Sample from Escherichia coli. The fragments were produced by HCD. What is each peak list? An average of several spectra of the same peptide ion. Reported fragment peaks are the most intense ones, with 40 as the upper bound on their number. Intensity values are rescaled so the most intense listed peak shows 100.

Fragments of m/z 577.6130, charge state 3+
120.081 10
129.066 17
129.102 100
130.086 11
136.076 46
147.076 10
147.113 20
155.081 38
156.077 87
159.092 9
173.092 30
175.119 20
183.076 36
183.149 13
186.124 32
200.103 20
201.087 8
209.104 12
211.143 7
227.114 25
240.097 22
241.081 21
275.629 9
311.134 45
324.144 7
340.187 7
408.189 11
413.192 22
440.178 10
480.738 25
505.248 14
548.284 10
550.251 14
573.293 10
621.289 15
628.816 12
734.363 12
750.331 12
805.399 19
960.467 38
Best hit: EAQEQGKPLEAHWAH
Assignment confidence: 0.99
Molecular formula: C76H111N23O24; Theoretical neutral mass: 1729.8172 Da; Share of listed intensity explained: 60%; Bonds covered: 9 of 14; From protein: Endoribonuclease YbeY (ybeY, P0A898); Location: 96-110; Organism: Escherichia coli
Labelled peaks: {"156.08": "y1", "227.11": "y2", "413.19": "y3", "550.25": "y4", "275.63": "y4^2", "621.29": "y5", "750.33": "y6", "960.47": "y8", "480.74": "y8^2", "573.29": "y10^2", "201.09": "b2", "209.10": "y2-H2O", "628.82": "y11-NH3^2", "183.08": "b2-H2O", "311.13": "b3-H2O", "440.18": "b4-H2O", "173.09": "a2", "183.15": "internal PL-CO", "186.12": "internal GK", "200.10": "internal AQ", "211.14": "internal PL", "324.14": "internal HW", "340.19": "internal PLE", "548.28": "internal PLEAH", "734.36": "internal PLEAHW", "159.09": "immonium W"}